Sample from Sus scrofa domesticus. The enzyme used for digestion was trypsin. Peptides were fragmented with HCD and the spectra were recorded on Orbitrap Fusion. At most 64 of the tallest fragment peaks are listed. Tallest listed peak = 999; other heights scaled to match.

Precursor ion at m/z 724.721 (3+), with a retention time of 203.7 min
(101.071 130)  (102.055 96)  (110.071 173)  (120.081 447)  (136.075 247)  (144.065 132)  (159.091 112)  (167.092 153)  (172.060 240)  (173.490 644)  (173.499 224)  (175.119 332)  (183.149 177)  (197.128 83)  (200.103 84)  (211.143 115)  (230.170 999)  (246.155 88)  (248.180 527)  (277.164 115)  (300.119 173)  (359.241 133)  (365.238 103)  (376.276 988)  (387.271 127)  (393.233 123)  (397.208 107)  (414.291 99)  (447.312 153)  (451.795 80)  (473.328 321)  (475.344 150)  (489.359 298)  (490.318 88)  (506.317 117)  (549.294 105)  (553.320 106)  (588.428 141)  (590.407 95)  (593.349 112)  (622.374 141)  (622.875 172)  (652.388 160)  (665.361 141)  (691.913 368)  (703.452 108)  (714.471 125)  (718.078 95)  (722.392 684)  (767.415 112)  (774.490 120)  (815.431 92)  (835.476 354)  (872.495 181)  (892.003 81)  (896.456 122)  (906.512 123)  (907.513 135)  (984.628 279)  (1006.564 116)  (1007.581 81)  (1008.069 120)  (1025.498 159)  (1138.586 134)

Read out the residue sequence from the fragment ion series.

The precursor has m/z 724.721 and charge 3+, which gives a neutral mass of 2171.141 Da.

The y ions, taken from the C-terminus, build up from water plus a proton (19.018):
y1 175.119: +156.101 = R
y2 246.155: +71.036 = A
y3 359.241: +113.086 = L/I
y4 553.320: +194.079 = H(+57.02)
y5 652.388: +99.068 = V
y6 767.415: +115.027 = D
y7 896.456: +129.041 = E
y8 1025.498: +129.042 = E
y9 1138.586: +113.088 = L/I
Interval from the last y ion to the full peptide (MH+): 1033.56 = a gap, left open

We read the b series from the N-terminus, starting from a proton (1.007):
b1 393.233: +392.226 = Y with the terminal +229.16
b2 506.317: +113.084 = L/I
b3 593.349: +87.032 = S
b4 722.392: +129.043 = E
b5 835.476: +113.084 = L/I
b6 906.512: +71.036 = A

Across the two ladders, b 906.512 to the complement of y 1138.586: 128.06 = Q

Assigned peptide [TMT6plex]-YLSELAQLEEDVH[Carbamidomethyl]LAR, theoretical mass 2171.143 Da. These steps cannot tell L from I.

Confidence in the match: 90%
Peak identities: {"175.119": "y1+", "246.155": "y2+", "359.241": "y3+", "553.320": "y4+", "277.164": "y4++", "652.388": "y5+", "767.415": "y6+", "896.456": "y7+", "1025.498": "y8+", "1138.586": "y9+", "393.233": "b1+", "506.317": "b2+", "593.349": "b3+", "722.392": "b4+", "835.476": "b5+", "906.512": "b6+", "365.238": "a1+", "101.071": "imm(Q)", "102.055": "imm(E)", "110.071": "imm(H)", "136.075": "imm(Y)", "230.170": "whole tag", "907.513": "b6+ iso1"}